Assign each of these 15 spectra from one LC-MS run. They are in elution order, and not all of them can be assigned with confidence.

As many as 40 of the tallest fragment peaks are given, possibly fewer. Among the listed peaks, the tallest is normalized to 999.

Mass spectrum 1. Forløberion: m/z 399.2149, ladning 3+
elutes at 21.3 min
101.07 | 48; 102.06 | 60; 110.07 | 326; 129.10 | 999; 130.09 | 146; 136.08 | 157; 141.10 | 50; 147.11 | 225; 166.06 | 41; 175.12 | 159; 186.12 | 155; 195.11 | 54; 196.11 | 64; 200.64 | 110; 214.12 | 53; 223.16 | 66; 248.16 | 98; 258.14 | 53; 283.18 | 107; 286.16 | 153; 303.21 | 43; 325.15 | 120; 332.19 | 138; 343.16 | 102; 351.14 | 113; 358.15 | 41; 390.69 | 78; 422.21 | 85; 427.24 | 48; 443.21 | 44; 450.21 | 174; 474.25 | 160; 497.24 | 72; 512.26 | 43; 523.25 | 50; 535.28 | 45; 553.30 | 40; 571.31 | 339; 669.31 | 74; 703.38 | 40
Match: [+27.9949]-GKEPGKPPETK
Estimated probability: 80%
Could also be: -
Interpreted peaks: 102.06 [Imm-E], 129.10 [y(1)-H2O], 130.09 [y(1)-NH3], 147.11 [y(1)], 186.12 [a(2)], 196.11 [b(2)-H2O], 214.12 [b(2)], 248.16 [y(2)], 283.18 [internal-PGK], 286.16 [y(5)²⁺], 325.15 [b(3)-H2O], 343.16 [b(3)], 427.24 [y(8)²⁺], 474.25 [y(4)], 497.24 [b(5)], 553.30 [y(5)-H2O], 571.31 [y(5)]

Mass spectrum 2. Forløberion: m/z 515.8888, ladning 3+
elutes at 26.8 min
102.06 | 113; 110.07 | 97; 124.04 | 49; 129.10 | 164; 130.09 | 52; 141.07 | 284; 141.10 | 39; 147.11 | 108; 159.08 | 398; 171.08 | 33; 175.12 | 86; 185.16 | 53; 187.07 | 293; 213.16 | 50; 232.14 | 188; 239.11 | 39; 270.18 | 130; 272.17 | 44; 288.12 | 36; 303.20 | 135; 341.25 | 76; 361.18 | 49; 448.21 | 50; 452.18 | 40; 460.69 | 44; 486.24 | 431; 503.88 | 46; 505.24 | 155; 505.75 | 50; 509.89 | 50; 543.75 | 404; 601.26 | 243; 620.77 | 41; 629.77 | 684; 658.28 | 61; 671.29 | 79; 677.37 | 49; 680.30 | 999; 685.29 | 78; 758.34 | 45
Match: GETGDDGRD[-18.0106]GVGSEGR
Estimated probability: 80%
Could also be: -
Interpreted peaks: 102.06 [Imm-E], 159.08 [a(2)], 175.12 [y(1)], 187.07 [b(2)], 232.14 [y(2)], 288.12 [b(3)], 361.18 [y(3)], 448.21 [y(4)], 486.24 [y(10)²⁺], 505.24 [y(5)], 509.89 [precursor-H2O³⁺], 543.75 [y(11)²⁺], 601.26 [y(12)²⁺], 620.77 [y(13)-H2O²⁺], 629.77 [y(13)²⁺], 671.29 [y(14)-H2O²⁺], 680.30 [y(14)²⁺], 758.34 [y(8)]

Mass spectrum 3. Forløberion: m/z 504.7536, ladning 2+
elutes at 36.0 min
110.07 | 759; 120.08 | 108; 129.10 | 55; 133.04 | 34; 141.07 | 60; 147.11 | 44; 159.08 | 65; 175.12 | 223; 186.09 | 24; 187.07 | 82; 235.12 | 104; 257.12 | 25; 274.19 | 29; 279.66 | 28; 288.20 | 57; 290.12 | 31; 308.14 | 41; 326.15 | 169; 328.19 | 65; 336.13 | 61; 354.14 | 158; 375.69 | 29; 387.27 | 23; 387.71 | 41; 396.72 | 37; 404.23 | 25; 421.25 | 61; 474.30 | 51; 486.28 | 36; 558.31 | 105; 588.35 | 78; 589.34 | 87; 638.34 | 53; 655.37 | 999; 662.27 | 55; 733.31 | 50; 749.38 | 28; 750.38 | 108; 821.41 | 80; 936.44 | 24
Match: [+27.9949]-STHPHFVR
Estimated probability: 65%
Could also be: S[+27.9949]THPHFVR [15%]; ST[+27.9949]HPHFVR [10%]
Interpreted peaks (best match): 110.07 [Imm-H], 120.08 [Imm-F], 175.12 [y(1)], 235.12 [internal-HP], 274.19 [y(2)], 279.66 [y(4)²⁺], 326.15 [a(3)], 328.19 [y(5)²⁺], 336.13 [b(3)-H2O], 354.14 [b(3)], 396.72 [y(6)²⁺], 404.23 [y(3)-NH3], 421.25 [y(3)], 558.31 [y(4)], 638.34 [y(5)-NH3], 655.37 [y(5)]

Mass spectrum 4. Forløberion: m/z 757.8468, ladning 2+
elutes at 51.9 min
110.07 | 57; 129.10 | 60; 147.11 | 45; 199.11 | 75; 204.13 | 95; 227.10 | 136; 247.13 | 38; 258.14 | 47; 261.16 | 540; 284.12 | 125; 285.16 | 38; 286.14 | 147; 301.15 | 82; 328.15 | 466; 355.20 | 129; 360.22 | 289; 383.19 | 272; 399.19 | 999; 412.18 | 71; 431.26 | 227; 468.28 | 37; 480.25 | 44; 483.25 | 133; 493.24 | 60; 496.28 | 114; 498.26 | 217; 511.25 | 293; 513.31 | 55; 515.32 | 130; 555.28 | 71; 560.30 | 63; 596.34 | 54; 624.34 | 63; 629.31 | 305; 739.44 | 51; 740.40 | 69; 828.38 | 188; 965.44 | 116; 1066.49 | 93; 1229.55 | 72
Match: [+27.9949]-SAVYTHGSTAYSSR
Estimated probability: 25%
Could also be: S[+27.9949]AVYTHGSTAYSSR [10%]
Interpreted peaks (best match): 110.07 [Imm-H], 258.14 [a(3)], 286.14 [b(3)], 828.38 [y(8)], 965.44 [y(9)], 1066.49 [y(10)], 1229.55 [y(11)]

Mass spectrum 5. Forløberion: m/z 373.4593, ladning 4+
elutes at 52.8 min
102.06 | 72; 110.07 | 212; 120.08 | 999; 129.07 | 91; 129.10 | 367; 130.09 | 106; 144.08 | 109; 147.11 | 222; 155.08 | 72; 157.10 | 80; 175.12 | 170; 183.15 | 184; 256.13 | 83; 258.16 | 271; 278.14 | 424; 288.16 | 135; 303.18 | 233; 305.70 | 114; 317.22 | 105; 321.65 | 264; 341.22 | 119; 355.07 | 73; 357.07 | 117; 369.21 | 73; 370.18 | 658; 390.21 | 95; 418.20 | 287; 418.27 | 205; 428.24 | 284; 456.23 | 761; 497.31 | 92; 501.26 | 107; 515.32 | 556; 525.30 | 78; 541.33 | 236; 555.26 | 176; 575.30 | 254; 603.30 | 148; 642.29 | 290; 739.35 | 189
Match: LKELGPLPSHDAGR picked at isotope +1
Estimated probability: 99%
Could also be: -
Molecular formula: C65H108N20O20
Intensity explained: 35%
Backbone bonds with an ion: 7 of 13
Interpreted peaks: 102.06 [Imm-E], 110.07 [Imm-H], 175.12 [y(1)], 278.14 [y(5)²⁺], 303.18 [y(3)], 321.65 [y(6)²⁺], 370.18 [y(7)²⁺], 418.20 [y(4)], 541.33 [b(5)], 555.26 [y(5)], 642.29 [y(6)], 739.35 [y(7)]

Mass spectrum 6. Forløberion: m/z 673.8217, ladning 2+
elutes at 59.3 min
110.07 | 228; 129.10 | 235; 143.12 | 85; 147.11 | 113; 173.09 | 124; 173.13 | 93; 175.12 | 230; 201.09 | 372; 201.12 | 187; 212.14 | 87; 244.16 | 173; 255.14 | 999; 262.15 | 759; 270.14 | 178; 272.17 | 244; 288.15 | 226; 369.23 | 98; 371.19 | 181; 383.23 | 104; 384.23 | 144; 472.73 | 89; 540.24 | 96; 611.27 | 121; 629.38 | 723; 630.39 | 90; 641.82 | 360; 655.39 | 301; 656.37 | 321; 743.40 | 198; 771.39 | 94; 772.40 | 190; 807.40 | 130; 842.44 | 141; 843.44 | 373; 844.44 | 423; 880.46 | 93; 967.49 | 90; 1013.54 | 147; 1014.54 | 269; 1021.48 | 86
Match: SSLS[+27.9949]HAM[+15.9949]VIDSR
Estimated probability: 40%
Could also be: -
Interpreted peaks: 110.07 [Imm-H], 175.12 [y(1)], 262.15 [y(2)], 270.14 [b(3)-H2O], 288.15 [b(3)], 472.73 [y(8)²⁺], 540.24 [b(5)], 611.27 [b(6)], 641.82 [precursor-CH4SO²⁺], 743.40 [y(7)-CH4SO], 807.40 [y(7)], 880.46 [y(8)-CH4SO]

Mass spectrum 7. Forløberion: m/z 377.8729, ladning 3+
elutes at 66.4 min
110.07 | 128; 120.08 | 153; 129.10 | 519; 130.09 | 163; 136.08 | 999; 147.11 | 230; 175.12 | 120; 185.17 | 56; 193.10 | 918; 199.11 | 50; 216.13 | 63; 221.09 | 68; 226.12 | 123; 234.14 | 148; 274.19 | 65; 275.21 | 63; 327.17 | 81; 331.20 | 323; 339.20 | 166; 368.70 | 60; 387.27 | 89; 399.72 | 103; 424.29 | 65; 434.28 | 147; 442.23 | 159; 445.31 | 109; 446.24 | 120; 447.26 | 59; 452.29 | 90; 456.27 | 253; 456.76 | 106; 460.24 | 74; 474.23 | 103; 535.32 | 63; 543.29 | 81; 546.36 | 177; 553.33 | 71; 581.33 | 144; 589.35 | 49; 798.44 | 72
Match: GYLD[-18.0106]KLEPSK
Estimated probability: 85%
Could also be: -
Molecular formula: C52H82N12O16
Intensity explained: 65%
Backbone bonds with an ion: 6 of 9
Interpreted peaks: 129.10 [y(1)-H2O], 130.09 [y(1)-NH3], 136.08 [Imm-Y], 147.11 [y(1)], 193.10 [a(2)], 216.13 [y(2)-H2O], 221.09 [b(2)], 226.12 [internal-D[-18.0106]K], 234.14 [y(2)], 331.20 [y(3)], 339.20 [internal-LD[-18.0106]K], 399.72 [y(7)²⁺], 442.23 [y(4)-H2O], 447.26 [y(8)-H2O²⁺], 452.29 [internal-LD[-18.0106]KL], 460.24 [y(4)], 798.44 [y(7)]

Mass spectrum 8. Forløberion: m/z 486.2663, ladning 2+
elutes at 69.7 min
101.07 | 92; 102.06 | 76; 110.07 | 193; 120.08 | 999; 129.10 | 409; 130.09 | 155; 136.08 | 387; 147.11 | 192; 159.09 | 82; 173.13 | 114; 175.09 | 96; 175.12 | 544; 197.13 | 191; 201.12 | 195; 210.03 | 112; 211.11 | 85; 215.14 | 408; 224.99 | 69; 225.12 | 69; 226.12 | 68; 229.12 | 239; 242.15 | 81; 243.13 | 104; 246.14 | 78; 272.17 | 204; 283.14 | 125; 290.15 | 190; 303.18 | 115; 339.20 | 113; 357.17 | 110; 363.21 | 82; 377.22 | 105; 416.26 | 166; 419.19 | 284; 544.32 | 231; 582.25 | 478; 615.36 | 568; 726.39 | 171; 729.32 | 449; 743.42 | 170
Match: [+27.9949]-SLQAQLQR
Estimated probability: 70%
Could also be: S[+27.9949]LQAQLQR [15%]
Interpreted peaks (best match): 101.07 [Imm-Q], 175.12 [y(1)], 201.12 [a(2)], 211.11 [b(2)-H2O], 229.12 [b(2)], 303.18 [y(2)], 357.17 [b(3)], 416.26 [y(3)], 544.32 [y(4)], 615.36 [y(5)], 726.39 [y(6)-NH3], 743.42 [y(6)]

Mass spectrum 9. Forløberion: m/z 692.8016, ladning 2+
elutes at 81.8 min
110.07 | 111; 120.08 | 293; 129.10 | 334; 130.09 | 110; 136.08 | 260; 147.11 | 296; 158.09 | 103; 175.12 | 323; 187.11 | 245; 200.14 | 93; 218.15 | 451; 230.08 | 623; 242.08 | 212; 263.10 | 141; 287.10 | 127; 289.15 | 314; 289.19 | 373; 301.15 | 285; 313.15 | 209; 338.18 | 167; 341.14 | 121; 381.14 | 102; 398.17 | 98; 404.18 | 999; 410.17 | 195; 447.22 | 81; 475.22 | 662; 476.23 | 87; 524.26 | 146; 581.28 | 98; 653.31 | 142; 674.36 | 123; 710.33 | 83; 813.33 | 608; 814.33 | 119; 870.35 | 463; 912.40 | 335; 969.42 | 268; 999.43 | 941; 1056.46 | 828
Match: GGDVSVC[+57.0215]E[+57.0215]WYR
Estimated probability: 65%
Could also be: -
Interpreted peaks: 136.08 [Imm-Y], 158.09 [y(1)-NH3], 175.12 [y(1)], 230.08 [b(3)], 338.18 [y(2)], 398.17 [b(5)-H2O], 524.26 [y(3)], 710.33 [y(4)], 870.35 [y(5)], 969.42 [y(6)], 1056.46 [y(7)]

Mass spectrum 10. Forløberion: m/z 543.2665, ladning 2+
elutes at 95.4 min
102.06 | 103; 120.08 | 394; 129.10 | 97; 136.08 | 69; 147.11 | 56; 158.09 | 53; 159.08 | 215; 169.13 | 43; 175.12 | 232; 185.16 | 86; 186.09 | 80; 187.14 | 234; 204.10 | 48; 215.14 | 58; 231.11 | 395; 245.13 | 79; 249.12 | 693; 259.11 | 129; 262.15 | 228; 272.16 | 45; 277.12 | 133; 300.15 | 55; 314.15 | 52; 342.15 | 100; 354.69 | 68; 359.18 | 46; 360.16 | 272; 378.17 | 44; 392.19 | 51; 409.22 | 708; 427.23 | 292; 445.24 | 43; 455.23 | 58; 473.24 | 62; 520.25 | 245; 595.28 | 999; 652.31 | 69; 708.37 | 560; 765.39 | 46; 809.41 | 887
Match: EFTLE[+57.0215]FSR
Estimated probability: 90%
Could also be: -
Molecular formula: C49H72N12O16
Intensity explained: 75%
Backbone bonds with an ion: 6 of 7
Interpreted peaks: 102.06 [a(1)], 120.08 [Imm-F], 158.09 [y(1)-NH3], 175.12 [y(1)], 187.14 [internal-TL-CO], 215.14 [internal-TL], 245.13 [y(2)-NH3], 249.12 [a(2)], 259.11 [b(2)-H2O], 262.15 [y(2)], 272.16 [internal-LE[+57.0215]-CO], 277.12 [b(2)], 300.15 [internal-LE[+57.0215]], 354.69 [y(5)²⁺], 360.16 [b(3)-H2O], 378.17 [b(3)], 392.19 [y(3)-NH3], 409.22 [y(3)], 473.24 [b(4)-H2O], 595.28 [y(4)], 708.37 [y(5)], 809.41 [y(6)]

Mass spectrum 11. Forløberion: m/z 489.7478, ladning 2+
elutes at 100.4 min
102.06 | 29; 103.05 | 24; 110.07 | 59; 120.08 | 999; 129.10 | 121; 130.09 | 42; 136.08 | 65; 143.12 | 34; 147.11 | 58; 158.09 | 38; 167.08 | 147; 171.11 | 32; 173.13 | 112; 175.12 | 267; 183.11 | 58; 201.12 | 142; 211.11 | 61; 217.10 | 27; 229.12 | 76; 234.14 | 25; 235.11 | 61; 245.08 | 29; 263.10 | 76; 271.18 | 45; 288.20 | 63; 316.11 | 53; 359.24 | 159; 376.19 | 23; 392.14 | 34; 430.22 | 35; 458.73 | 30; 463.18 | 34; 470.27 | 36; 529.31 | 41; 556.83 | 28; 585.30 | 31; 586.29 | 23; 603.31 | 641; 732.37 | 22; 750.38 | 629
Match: [+27.9949]-TVFDEAIR
Estimated probability: 80%
Could also be: T[+27.9949]VFDEAIR [5%]
Interpreted peaks (best match): 102.06 [a(1)], 120.08 [Imm-F], 158.09 [y(1)-NH3], 175.12 [y(1)], 201.12 [a(2)], 211.11 [b(2)-H2O], 229.12 [b(2)], 235.11 [internal-FD-CO], 245.08 [internal-DE], 263.10 [internal-FD], 271.18 [y(2)-NH3], 288.20 [y(2)], 316.11 [internal-DEA], 359.24 [y(3)], 376.19 [b(3)], 392.14 [internal-FDE], 463.18 [internal-FDEA], 470.27 [y(4)-H2O], 585.30 [y(5)-H2O], 586.29 [y(5)-NH3], 603.31 [y(5)], 732.37 [y(6)-H2O], 750.38 [y(6)]

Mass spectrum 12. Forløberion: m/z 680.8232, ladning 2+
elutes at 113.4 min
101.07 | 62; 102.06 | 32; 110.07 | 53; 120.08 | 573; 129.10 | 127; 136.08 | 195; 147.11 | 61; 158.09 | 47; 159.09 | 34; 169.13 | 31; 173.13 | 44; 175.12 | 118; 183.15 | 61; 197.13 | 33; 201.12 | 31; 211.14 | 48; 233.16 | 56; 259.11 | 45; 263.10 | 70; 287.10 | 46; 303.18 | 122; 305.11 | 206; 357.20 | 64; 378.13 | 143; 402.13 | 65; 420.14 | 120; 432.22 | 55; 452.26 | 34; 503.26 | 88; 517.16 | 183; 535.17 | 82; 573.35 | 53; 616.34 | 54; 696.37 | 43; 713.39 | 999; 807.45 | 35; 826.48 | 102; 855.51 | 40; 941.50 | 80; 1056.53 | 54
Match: [+27.9949]-EFDDLPLAEQR
Estimated probability: 70%
Could also be: -
Interpreted peaks: 101.07 [Imm-Q], 102.06 [Imm-E], 120.08 [Imm-F], 158.09 [y(1)-NH3], 175.12 [y(1)], 183.15 [internal-LP-CO], 211.14 [internal-LP], 263.10 [internal-FD], 287.10 [b(2)-H2O], 303.18 [y(2)], 305.11 [b(2)], 357.20 [y(6)²⁺], 378.13 [internal-FDD], 402.13 [b(3)-H2O], 420.14 [b(3)], 432.22 [y(3)], 503.26 [y(4)], 517.16 [b(4)-H2O], 535.17 [b(4)], 616.34 [y(5)], 696.37 [y(6)-NH3], 713.39 [y(6)], 826.48 [y(7)], 941.50 [y(8)], 1056.53 [y(9)]

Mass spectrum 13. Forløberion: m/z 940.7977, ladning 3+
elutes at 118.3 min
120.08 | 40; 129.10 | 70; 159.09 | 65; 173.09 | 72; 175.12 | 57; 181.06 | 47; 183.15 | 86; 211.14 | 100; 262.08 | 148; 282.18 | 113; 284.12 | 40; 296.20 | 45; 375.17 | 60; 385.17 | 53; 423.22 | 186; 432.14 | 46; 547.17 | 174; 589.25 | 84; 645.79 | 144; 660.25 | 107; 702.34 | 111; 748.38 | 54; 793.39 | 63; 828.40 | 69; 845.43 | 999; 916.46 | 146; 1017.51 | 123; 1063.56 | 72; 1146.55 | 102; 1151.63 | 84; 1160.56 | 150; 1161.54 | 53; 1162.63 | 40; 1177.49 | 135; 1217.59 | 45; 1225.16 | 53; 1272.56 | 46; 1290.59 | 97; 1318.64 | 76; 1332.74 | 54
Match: ATN[+0.9840]GSGQATSTAELLVTAETAPPNFSQR
Estimated probability: 75%
Could also be: -
Interpreted peaks: 120.08 [Imm-F], 173.09 [b(2)], 175.12 [y(1)], 423.22 [y(7)²⁺], 748.38 [y(6)], 828.40 [y(7)-NH3], 845.43 [y(7)], 916.46 [y(8)], 1017.51 [y(9)], 1146.55 [y(10)], 1177.49 [b(13)], 1217.59 [y(11)], 1272.56 [b(14)-H2O], 1290.59 [b(14)], 1318.64 [y(12)]

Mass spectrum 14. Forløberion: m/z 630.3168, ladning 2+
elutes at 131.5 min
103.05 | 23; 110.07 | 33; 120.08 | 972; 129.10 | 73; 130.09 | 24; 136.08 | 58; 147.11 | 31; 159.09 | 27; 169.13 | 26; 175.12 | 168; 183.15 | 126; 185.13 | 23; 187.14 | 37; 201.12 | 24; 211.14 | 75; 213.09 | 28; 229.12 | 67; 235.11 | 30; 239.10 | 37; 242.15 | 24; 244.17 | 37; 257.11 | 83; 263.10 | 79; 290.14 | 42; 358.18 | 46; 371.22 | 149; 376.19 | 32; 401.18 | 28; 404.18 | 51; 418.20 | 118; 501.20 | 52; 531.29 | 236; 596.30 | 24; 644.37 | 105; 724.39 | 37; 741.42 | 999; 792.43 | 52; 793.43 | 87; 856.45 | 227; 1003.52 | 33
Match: [+27.9949]-DLFDPIIQDR
Estimated probability: 85%
Could also be: -
Molecular formula: C56H86N14O19
Intensity explained: 86%
Backbone bonds with an ion: 8 of 9
Interpreted peaks: 120.08 [Imm-F], 175.12 [y(1)], 183.15 [internal-PI-CO], 211.14 [internal-PI], 213.09 [internal-DP], 229.12 [a(2)], 235.11 [internal-FD-CO], 239.10 [b(2)-H2O], 242.15 [internal-IQ], 257.11 [b(2)], 263.10 [internal-FD], 290.14 [y(2)], 371.22 [y(6)²⁺], 376.19 [a(3)], 401.18 [y(3)-NH3], 404.18 [b(3)], 418.20 [y(3)], 501.20 [b(4)-H2O], 531.29 [y(4)], 644.37 [y(5)], 724.39 [y(6)-NH3], 741.42 [y(6)], 856.45 [y(7)], 1003.52 [y(8)]

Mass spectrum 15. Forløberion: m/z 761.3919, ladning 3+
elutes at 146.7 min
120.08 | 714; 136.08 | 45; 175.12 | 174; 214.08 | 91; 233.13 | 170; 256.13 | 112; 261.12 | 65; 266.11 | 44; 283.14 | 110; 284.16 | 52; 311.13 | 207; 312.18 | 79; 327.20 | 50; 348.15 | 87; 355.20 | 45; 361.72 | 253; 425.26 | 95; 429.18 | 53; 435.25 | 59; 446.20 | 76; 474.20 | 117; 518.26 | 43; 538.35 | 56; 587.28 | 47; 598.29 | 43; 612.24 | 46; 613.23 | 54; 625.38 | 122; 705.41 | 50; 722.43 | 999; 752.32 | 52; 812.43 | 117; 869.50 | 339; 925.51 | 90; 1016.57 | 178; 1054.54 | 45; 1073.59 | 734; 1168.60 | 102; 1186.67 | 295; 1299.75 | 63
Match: [+27.9949]-ANPYSSFSTLLGFFPSIIHR
Estimated probability: 85%
Could also be: -
Molecular formula: C108H156N26O29
Intensity explained: 84%
Backbone bonds with an ion: 14 of 19
Interpreted peaks: 120.08 [Imm-F], 136.08 [Imm-Y], 175.12 [y(1)], 214.08 [b(2)], 233.13 [internal-PY-CO], 261.12 [internal-PY], 283.14 [a(3)], 311.13 [b(3)], 312.18 [y(2)], 348.15 [internal-PYS], 361.72 [y(6)²⁺], 425.26 [y(3)], 435.25 [y(7)²⁺], 446.20 [a(4)], 474.20 [b(4)], 538.35 [y(4)], 625.38 [y(5)], 705.41 [y(6)-NH3], 722.43 [y(6)], 869.50 [y(7)], 1016.57 [y(8)], 1073.59 [y(9)], 1186.67 [y(10)], 1299.75 [y(11)]

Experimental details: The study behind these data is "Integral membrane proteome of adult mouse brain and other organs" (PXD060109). The sample analysed here came from Mus musculus. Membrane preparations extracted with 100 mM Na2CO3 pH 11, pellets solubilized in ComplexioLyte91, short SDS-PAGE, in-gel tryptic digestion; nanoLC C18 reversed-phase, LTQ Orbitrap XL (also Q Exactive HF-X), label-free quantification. Proteins were subjected to digestion with trypsin.